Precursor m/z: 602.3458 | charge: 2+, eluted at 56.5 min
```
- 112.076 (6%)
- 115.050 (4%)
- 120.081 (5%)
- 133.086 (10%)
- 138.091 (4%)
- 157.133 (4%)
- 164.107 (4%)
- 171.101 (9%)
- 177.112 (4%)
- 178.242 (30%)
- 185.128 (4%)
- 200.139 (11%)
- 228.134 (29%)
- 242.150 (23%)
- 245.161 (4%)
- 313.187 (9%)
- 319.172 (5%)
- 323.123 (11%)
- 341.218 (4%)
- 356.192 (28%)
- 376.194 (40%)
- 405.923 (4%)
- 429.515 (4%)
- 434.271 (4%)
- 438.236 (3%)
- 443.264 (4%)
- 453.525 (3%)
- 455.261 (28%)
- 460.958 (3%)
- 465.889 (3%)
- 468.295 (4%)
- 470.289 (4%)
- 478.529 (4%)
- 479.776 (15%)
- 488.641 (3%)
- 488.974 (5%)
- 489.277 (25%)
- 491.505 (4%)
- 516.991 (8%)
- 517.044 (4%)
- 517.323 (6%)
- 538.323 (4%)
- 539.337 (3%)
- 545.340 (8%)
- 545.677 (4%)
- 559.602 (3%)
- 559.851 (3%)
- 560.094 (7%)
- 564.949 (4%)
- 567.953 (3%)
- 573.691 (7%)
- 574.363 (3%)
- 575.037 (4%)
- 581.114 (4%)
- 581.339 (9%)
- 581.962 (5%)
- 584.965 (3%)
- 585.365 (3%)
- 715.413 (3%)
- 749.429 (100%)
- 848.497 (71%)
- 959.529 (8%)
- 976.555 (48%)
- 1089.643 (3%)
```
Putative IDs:
1. [Carbamyl]-AIQVFLLGGSR, probability 0.80
2. another sequence or form, probability 0.20
Precursor neutral mass: 1202.677 Da
Interpreted peaks: 115.050 b1 | 120.081 immonium F | 200.139 a2 | 228.134 b2 | 242.150 int IQ | 319.172 y3 | 341.218 int IQV | 356.192 b3 | 376.194 y4 | 438.236 b4-NH3 | 455.261 b4 | 479.776 y9-H2O(2+) | 489.277 y5 | 715.413 b6 | 749.429 y7 | 848.497 y8 | 959.529 y9-NH3 | 976.555 y9 | 1089.643 y10

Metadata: The sample was obtained from Homo sapiens. Conditions of this sample: material: post mortem brain cortex. The peptides come from proteins digested with trypsin. Measured on Orbitrap Fusion Lumos (HCD).